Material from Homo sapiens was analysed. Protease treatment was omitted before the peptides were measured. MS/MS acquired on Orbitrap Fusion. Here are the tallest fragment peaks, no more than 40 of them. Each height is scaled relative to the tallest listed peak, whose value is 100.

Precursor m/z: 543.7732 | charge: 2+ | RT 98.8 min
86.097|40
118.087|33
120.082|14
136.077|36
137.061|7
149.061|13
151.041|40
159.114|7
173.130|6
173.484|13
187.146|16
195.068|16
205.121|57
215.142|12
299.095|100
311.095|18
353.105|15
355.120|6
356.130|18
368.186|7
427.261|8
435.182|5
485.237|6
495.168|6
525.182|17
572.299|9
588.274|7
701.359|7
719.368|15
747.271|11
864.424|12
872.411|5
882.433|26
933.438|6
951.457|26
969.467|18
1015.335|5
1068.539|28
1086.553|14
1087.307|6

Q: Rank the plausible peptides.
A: ITIEDFYSV
Assignment confidence: secure

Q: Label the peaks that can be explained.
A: 118.087 -> y1, 205.121 -> y2, 368.186 -> y3, 872.411 -> y7, 215.142 -> b2, 572.299 -> b5, 719.368 -> b6, 882.433 -> b7, 969.467 -> b8, 701.359 -> b6-18, 864.424 -> b7-18, 951.457 -> b8-18, 187.146 -> a2, 1086.553 -> parent, 86.097 -> imm L/I, 120.082 -> imm F, 136.077 -> imm Y

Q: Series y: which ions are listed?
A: y1, y2, y3 and y7.

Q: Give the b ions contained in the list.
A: b2, b5, b6, b7 and b8.

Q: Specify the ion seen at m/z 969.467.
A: Peak m/z 969.467 -> b8: the first 8 residues (ITIEDFYS), charge 1+.